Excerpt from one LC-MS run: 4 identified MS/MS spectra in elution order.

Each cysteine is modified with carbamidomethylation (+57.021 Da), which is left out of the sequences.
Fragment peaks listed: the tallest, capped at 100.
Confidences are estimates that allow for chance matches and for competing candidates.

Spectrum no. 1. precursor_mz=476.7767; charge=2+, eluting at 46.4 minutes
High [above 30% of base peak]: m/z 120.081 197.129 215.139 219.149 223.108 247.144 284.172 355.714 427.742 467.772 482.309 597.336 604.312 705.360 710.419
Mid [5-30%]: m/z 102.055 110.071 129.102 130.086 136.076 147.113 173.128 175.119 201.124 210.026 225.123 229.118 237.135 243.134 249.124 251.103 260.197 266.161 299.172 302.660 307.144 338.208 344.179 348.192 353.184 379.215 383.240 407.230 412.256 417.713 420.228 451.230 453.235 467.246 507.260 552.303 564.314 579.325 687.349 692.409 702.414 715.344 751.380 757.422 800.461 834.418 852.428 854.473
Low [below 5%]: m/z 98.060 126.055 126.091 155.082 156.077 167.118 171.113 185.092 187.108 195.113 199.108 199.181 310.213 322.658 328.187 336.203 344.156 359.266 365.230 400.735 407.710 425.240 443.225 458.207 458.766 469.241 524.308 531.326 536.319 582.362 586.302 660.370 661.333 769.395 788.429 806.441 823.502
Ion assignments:
147.113 y1
284.172 y2
383.240 y3
482.309 y4
597.336 y5
299.172 y5^2
710.419 y6
355.714 y6^2
823.502 y7
412.256 y7^2
243.134 b2
806.441 b7
129.102 y1-H2O
130.086 y1-NH3
266.161 y2-H2O
365.230 y3-H2O
579.325 y5-H2O
692.409 y6-H2O
225.123 b2-H2O
338.208 b3-H2O
453.235 b4-H2O
552.303 b5-H2O
788.429 b7-H2O
102.055 a1
215.139 a2
467.772 p-H2O^2
201.124 internal-LD-CO
229.118 internal-LD
237.135 internal-VH
328.187 internal-LDV
336.203 internal-VVH
451.230 internal-DVVH
110.071 imm H
Best candidate: ELLDVVHK
Confidence in the match: 99%
Share of listed intensity explained: 49%
Measured neutral mass: 951.539 Da
Residues the ladder does not order: none

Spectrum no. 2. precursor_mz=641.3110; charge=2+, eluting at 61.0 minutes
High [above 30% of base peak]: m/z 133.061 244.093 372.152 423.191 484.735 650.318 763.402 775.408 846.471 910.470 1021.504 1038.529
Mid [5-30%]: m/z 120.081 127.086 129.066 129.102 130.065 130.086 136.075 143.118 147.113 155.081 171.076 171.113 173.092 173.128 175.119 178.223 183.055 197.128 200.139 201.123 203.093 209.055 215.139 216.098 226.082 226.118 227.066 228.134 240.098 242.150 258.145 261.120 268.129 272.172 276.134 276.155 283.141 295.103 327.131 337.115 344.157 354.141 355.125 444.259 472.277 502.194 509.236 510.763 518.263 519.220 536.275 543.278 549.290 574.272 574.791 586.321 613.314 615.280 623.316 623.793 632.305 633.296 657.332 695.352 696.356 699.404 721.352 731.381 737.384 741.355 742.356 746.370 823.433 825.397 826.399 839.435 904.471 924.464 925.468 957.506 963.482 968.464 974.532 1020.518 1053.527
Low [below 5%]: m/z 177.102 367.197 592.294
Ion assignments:
147.113 y1
276.155 y2
423.191 y3
536.275 y4
650.318 y5
763.402 y6
910.470 y7
1038.529 y8
244.093 b2
372.152 b3
519.220 b4
632.305 b5
129.102 y1-H2O
130.086 y1-NH3
258.145 y2-H2O
472.277 y4-CH4SO
518.263 y4-H2O
586.321 y5-CH4SO
633.296 y5-NH3
699.404 y6-CH4SO
746.370 y6-NH3
846.471 y7-CH4SO
974.532 y8-CH4SO
1020.518 y8-H2O
1021.504 y8-NH3
510.763 y8-H2O^2
574.791 y9-H2O^2
226.082 b2-H2O
227.066 b2-NH3
354.141 b3-H2O
355.125 b3-NH3
502.194 b4-NH3
615.280 b5-NH3
216.098 a2
344.157 a3
200.139 internal-LN-CO
228.134 internal-LN
276.134 internal-QF
120.081 imm F
Best candidate: DQQFLNLM(ox)EK
Confidence in the match: 99%
Share of listed intensity explained: 58%
Measured neutral mass: 1280.607 Da
Residues the ladder does not order: D1-Q2

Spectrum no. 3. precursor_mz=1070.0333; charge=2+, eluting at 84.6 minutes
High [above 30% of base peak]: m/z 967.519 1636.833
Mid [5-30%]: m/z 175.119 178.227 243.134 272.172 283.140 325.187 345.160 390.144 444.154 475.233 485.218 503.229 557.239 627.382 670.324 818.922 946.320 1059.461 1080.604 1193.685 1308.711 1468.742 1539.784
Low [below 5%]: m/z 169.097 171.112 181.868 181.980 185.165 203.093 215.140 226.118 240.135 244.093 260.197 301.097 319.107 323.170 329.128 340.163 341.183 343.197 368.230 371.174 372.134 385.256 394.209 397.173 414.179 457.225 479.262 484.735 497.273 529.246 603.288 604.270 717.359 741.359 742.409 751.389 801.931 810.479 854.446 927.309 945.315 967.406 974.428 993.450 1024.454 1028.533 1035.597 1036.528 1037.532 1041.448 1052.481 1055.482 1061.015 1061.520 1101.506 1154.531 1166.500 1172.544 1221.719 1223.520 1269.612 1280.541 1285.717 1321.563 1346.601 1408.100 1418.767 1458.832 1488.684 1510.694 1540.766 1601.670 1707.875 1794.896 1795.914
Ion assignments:
175.119 y1
272.172 y2
385.256 y3
627.382 y5
742.409 y6
967.519 y8
1080.604 y9
1193.685 y10
1308.711 y11
1468.742 y12
1539.784 y13
1636.833 y14
818.922 y14^2
1707.875 y15
854.446 y15^2
1794.896 y16
345.160 b3
503.229 b5
1059.461 b10
1172.544 b11
368.230 y3-NH3
414.179 b4-H2O
485.218 b5-H2O
1041.448 b10-H2O
1154.531 b11-H2O
475.233 a5
1061.520 p-NH3^2
169.097 internal-AP
215.140 internal-EI-CO
226.118 internal-PQ
240.135 internal-APA
243.134 internal-EI
244.093 internal-QD
301.097 internal-CSA-H2O
319.107 internal-CSA
329.128 internal-PAC
444.154 internal-PACD
557.239 internal-PACDI
670.324 internal-PACDII
Best candidate: ALCSAPACDIIPQDEIIPR
Confidence in the match: 99%
Share of listed intensity explained: 68%
Measured neutral mass: 2138.052 Da
Residues the ladder does not order: A1-C3, P12-Q13, E15-I16

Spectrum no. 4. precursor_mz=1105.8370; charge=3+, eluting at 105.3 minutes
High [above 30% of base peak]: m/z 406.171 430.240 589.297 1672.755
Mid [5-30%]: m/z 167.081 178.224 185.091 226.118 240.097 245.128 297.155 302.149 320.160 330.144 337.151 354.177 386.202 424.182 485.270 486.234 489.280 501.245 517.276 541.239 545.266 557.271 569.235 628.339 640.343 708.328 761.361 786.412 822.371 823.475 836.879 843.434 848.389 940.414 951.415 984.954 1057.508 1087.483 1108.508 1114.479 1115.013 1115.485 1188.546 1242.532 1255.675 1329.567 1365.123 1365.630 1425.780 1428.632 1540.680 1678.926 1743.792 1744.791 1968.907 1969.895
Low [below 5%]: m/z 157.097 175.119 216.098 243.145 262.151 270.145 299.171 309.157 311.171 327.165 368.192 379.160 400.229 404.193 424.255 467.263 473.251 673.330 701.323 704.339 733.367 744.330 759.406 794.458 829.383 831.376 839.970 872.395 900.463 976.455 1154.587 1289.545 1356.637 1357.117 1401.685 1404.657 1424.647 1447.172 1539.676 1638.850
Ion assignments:
175.119 y1
262.151 y2
430.240 y4
545.266 y5
708.328 y6
822.371 y7
951.415 y8
1114.479 y9
1242.532 y10
1329.567 y11
1428.632 y12
1672.755 y14
836.879 y14^2
1743.792 y15
872.395 y15^2
1968.907 y17
984.954 y17^2
1115.013 y19^2
1188.546 y20^2
1365.123 y23^2
240.097 b2
337.151 b3
424.182 b4
940.414 b8
1087.483 b9
406.171 b4-H2O
569.235 b5-H2O
1969.895 b17-NH3
309.157 a3
157.097 internal-PS-CO
167.081 internal-PS-H2O
185.091 internal-PS
216.098 internal-SQ
226.118 internal-QP
245.128 internal-FP
297.155 internal-PQA
354.177 internal-PQQ
379.160 internal-SQY
404.193 internal-QQF
486.234 internal-PYPQ
501.245 internal-PQQF
557.271 internal-PYPQA
640.343 internal-PQAPFV
701.323 internal-PSYPQQ
761.361 internal-PQQFPY
1115.485 y9 iso1
1365.630 y23^2 iso1
1744.791 y15 iso1
Best candidate: (pyro)-QQPSYPQQFPYPQAPFVSQYENYDPASR
Confidence in the match: 99%
Share of listed intensity explained: 60%
Measured neutral mass: 3314.489 Da
Residues the ladder does not order: Q1-Q2, P6-Q8, P10-Y11, P12-Q13, P15-F16, P25-A26

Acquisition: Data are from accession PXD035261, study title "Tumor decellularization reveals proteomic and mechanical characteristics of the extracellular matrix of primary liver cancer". The sample was obtained from Homo sapiens. The study characterizes the extracellular matrix of primary liver cancers (hepatocellular carcinoma and cholangiocarcinoma) by decellularizing tumor and adjacent liver tissue and profiling the matrix proteome, alongside mechanical testing. Tumor and adjacent non-tumor matrix scaffolds from patients were analyzed by label-free proteomics, some with repeat injections. The proteins were cleaved with trypsin. Data were collected with HCD fragmentation on Orbitrap Fusion Lumos.